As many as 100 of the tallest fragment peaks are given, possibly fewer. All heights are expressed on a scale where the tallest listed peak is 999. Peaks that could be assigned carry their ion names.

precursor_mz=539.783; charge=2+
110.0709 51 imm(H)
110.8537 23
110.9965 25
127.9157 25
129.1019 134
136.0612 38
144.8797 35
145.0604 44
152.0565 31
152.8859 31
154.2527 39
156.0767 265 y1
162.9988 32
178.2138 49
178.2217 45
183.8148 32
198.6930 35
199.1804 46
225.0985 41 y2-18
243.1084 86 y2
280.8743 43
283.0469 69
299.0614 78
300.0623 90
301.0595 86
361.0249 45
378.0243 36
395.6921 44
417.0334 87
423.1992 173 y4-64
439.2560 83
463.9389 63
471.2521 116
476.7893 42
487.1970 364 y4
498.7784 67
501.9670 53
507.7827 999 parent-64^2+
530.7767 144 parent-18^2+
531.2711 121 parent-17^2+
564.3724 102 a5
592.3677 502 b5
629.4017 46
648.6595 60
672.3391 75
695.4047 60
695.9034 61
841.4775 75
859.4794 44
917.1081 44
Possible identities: {"KRHGIPM[+15.9949]SH": 0.90}
Modifications: oxidation on M7 | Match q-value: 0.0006 | Source protein: Low molecular weight phosphotyrosine protein phosphatase (ACP1, P24666) | Protein positions: 65-73 | Organism: Homo sapiens

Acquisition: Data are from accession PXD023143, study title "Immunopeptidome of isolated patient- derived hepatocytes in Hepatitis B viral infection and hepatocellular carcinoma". The sample originates from Homo sapiens. Experimental condition: extract: HLA-I bound peptides (immunoprecipitation). The peptides were measured without protease digestion. Peptides were fragmented with HCD and the spectra were recorded on Orbitrap Fusion Lumos.